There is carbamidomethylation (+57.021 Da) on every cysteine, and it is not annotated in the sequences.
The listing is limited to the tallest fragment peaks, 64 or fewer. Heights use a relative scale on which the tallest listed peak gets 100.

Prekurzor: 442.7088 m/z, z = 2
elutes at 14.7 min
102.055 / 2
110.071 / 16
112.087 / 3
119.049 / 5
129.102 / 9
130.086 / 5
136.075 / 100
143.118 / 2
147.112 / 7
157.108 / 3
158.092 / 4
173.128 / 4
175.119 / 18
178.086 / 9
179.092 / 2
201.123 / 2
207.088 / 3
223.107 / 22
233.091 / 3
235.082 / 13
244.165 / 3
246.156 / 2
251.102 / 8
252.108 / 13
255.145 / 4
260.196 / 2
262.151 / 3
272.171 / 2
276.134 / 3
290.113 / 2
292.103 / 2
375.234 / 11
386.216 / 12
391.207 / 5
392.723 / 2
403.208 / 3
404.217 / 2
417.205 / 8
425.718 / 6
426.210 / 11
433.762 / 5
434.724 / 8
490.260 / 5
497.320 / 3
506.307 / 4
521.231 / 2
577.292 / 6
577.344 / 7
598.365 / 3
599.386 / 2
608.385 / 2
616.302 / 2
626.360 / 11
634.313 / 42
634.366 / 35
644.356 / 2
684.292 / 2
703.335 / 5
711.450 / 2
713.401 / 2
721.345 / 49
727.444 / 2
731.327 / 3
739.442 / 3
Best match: YSGSDLSR
Confidence: 99%
Also possible: -
Chemical formula: C36H57N11O15 | Matched intensity: 54% | Bond coverage: 7 of 7 | Stretches of unproven order: none
Peak labels:
102.055 / 2 (?)
110.071 / 16 (?)
112.087 / 3 (imm. R-NH3)
119.049 / 5 (?)
129.102 / 9 (?)
130.086 / 5 (?)
136.075 / 100 (imm. Y)
143.118 / 2 (?)
147.112 / 7 (?)
157.108 / 3 (y1-H2O)
158.092 / 4 (y1-NH3)
173.128 / 4 (int(LS-CO))
175.119 / 18 (y1)
178.086 / 9 (?)
179.092 / 2 (?)
201.123 / 2 (int(LS))
207.088 / 3 (?)
223.107 / 22 (a2)
233.091 / 3 (b2-H2O)
235.082 / 13 (?)
244.165 / 3 (?)
246.156 / 2 (?)
251.102 / 8 (b2)
252.108 / 13 (?)
255.145 / 4 (?)
260.196 / 2 (?)
262.151 / 3 (y2)
272.171 / 2 (?)
276.134 / 3 (?)
290.113 / 2 (b3-H2O)
292.103 / 2 (?)
375.234 / 11 (y3)
386.216 / 12 (?)
391.207 / 5 (?)
392.723 / 2 (?)
403.208 / 3 (?)
404.217 / 2 (?)
417.205 / 8 (?)
425.718 / 6 (?)
426.210 / 11 (?)
433.762 / 5 (?)
434.724 / 8 (?)
490.260 / 5 (y4)
497.320 / 3 (?)
506.307 / 4 (?)
521.231 / 2 (?)
577.292 / 6 (y5)
577.344 / 7 (?)
598.365 / 3 (?)
599.386 / 2 (?)
608.385 / 2 (?)
616.302 / 2 (y6-H2O)
626.360 / 11 (?)
634.313 / 42 (y6)
634.366 / 35 (?)
644.356 / 2 (?)
684.292 / 2 (?)
703.335 / 5 (y7-H2O)
711.450 / 2 (?)
713.401 / 2 (?)
721.345 / 49 (y7)
727.444 / 2 (?)
731.327 / 3 (?)
739.442 / 3 (?)

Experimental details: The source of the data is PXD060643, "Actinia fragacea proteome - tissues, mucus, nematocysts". The sample analysed here came from Actinia fragacea. Conditions of this sample: material: nematocysts; extract: SDT buffer protein extract, trypsin digest. The proteins underwent trypsin digestion. MS instrument: Q Exactive HF.